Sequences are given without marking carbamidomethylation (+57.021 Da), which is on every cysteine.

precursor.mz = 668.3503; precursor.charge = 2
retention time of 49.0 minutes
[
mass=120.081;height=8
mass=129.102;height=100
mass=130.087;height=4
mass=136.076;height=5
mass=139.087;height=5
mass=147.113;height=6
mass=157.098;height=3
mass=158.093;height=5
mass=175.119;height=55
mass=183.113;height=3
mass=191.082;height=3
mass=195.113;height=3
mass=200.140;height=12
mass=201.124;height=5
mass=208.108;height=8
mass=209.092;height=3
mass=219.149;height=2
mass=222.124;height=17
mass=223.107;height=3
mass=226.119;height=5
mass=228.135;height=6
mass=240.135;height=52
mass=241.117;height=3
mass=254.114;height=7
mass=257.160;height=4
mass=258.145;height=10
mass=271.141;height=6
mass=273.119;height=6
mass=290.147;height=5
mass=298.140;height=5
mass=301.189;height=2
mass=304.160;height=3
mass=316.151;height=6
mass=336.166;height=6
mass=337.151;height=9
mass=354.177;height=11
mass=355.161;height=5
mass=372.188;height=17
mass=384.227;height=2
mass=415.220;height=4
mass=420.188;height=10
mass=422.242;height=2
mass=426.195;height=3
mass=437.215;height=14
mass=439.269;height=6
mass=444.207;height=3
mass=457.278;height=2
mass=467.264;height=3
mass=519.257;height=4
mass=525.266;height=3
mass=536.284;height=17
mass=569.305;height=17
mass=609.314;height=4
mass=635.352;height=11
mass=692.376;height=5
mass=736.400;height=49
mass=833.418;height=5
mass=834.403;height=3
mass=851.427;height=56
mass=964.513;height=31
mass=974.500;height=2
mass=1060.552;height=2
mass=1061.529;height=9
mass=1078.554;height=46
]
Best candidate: EKNIDTVVFDR (confidence 99%)
Modifications: none
Formula: C58H94N16O20
Mass error: +2.3 ppm
Matched intensity: 66%
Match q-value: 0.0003
Protein: Large ribosomal subunit protein uL18 (rplR, Q73PL6)
Location: 87-97
Observed mass: 1334.686 Da
Fragment assignments:
[
mass=120.081;height=8 immonium F
mass=129.102;height=100 none
mass=130.087;height=4 none
mass=136.076;height=5 none
mass=139.087;height=5 none
mass=147.113;height=6 none
mass=157.098;height=3 none
mass=158.093;height=5 y1-17
mass=175.119;height=55 y1
mass=183.113;height=3 internal-TV-18
mass=191.082;height=3 none
mass=195.113;height=3 none
mass=200.140;height=12 internal-NI-28
mass=201.124;height=5 internal-TV
mass=208.108;height=8 none
mass=209.092;height=3 none
mass=219.149;height=2 none
mass=222.124;height=17 none
mass=223.107;height=3 none
mass=226.119;height=5 none
mass=228.135;height=6 internal-NI
mass=240.135;height=52 b2-18
mass=241.117;height=3 b2-17
mass=254.114;height=7 none
mass=257.160;height=4 none
mass=258.145;height=10 b2
mass=271.141;height=6 none
mass=273.119;height=6 y2-17
mass=290.147;height=5 y2
mass=298.140;height=5 internal-DTV-18
mass=301.189;height=2 none
mass=304.160;height=3 none
mass=316.151;height=6 internal-DTV
mass=336.166;height=6 none
mass=337.151;height=9 none
mass=354.177;height=11 b3-18
mass=355.161;height=5 b3-17
mass=372.188;height=17 b3
mass=384.227;height=2 none
mass=415.220;height=4 internal-DTVV
mass=420.188;height=10 y3-17
mass=422.242;height=2 none
mass=426.195;height=3 none
mass=437.215;height=14 y3
mass=439.269;height=6 none
mass=444.207;height=3 internal-NIDT
mass=457.278;height=2 none
mass=467.264;height=3 b4-18
mass=519.257;height=4 y4-17
mass=525.266;height=3 none
mass=536.284;height=17 y4
mass=569.305;height=17 none
mass=609.314;height=4 none
mass=635.352;height=11 y5
mass=692.376;height=5 none
mass=736.400;height=49 y6
mass=833.418;height=5 y7-18
mass=834.403;height=3 y7-17
mass=851.427;height=56 y7
mass=964.513;height=31 y8
mass=974.500;height=2 none
mass=1060.552;height=2 y9-18
mass=1061.529;height=9 y9-17
mass=1078.554;height=46 y9
]

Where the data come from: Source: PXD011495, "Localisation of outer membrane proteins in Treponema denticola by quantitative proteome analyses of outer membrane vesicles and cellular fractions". The sample was sourced from Treponema denticola ATCC 35405. Sample details: strain: ATCC 35405. Digestion was done with trypsin. The spectra come from Q Exactive, and fragmentation was by HCD.